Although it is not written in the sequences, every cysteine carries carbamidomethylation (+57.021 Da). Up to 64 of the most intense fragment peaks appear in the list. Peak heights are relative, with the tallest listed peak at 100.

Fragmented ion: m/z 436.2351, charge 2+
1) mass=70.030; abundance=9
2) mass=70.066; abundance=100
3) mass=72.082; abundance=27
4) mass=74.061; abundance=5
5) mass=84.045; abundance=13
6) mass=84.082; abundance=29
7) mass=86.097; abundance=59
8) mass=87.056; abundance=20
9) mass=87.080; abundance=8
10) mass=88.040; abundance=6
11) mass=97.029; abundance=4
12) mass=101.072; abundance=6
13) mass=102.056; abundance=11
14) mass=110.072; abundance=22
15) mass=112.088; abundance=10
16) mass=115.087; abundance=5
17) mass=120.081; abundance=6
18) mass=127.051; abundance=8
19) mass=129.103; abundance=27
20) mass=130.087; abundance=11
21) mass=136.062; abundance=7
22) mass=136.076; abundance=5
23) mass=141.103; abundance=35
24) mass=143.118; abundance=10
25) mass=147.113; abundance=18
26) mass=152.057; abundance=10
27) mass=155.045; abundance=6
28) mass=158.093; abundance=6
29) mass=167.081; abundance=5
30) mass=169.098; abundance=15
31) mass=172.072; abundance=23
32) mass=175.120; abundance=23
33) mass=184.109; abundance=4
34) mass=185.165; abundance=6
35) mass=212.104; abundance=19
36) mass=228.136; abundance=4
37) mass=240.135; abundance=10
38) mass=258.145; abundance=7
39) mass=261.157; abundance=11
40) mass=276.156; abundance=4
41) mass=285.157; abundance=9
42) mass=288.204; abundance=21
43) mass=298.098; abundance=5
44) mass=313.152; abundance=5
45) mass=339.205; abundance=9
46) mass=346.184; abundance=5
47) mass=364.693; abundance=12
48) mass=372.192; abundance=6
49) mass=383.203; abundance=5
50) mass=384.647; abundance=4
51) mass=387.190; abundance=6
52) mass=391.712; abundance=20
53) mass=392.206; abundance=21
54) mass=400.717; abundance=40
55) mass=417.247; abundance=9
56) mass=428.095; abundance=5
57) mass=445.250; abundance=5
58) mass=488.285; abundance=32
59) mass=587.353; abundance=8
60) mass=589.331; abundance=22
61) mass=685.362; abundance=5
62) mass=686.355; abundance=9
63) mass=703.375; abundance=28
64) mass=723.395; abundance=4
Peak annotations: imm P at 70.066, imm T at 74.061, imm E-H2O at 84.045, imm L/I at 86.097, imm N at 87.056, imm E at 102.056, imm R-NH3 at 112.088, a_2 at 141.103, y_1-NH3 at 158.093, b_2 at 169.098, y_1 at 175.120, internal-PN-CO at 184.109, internal-PN at 212.104, y_2 at 288.204, internal-PNT at 313.152, y_7-H2O++ at 391.712, y_7-NH3++ at 392.206, y_7++ at 400.717, y_3 at 417.247, y_4 at 488.285, y_5 at 589.331, y_6-H2O at 685.362, y_6-NH3 at 686.355, y_6 at 703.375
Leading candidate: APNTAELR (very strong)
Share of listed intensity explained: 59% | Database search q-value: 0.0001 | Residues whose order the peaks leave open: none

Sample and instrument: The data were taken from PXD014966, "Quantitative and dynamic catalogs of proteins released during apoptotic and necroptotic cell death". Sample organism: Homo sapiens. Recorded for this sample: time: 7 h; method: label-free. Digestion was done with trypsin. Fragmentation was carried out by HCD.